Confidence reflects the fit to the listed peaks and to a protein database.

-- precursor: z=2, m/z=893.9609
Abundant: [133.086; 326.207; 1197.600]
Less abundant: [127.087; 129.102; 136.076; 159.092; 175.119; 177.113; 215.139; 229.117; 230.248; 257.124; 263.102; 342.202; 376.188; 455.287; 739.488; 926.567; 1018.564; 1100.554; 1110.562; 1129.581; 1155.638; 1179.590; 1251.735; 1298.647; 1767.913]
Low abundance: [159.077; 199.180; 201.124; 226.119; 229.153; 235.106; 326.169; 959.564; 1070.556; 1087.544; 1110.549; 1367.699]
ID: DFLLTPPSWLEGGQAR (probable)
Modifications: none; Molecular formula: C82H123N21O24; Calculated mass: 1785.9050 Da; Bonds covered: 6 of 15; Protein match: Di/tripeptide transport system permease protein DppC (dppC, A0A0H2ZFV0); Species: Pseudomonas aeruginosa; Neutral mass: 1785.907 Da; Stretches of unproven order: D1-F2, P7-A15
Explained peaks:
175.119	y1
1100.554	y10
1197.600	y11
1298.647	y12
263.102	b2
376.188	b3
1179.590	y11-H2O
235.106	a2
215.139	internal-LT
257.124	internal-GQA
159.092	immonium W

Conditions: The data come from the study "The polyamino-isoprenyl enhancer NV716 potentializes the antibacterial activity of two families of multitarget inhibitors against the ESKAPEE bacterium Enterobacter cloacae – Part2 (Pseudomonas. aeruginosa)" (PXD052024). Sample from Pseudomonas aeruginosa BWHPSA046. The sample: strain: PAO1; material: total cell lysate; extract: streptavidin enrichment of desthiobiotin-clicked proteins. For digestion, trypsin was used. Note that the instrument was Q Exactive Plus. Peaks come from MaxQuant's processed lists, in which most multiply charged fragments are given as 1+.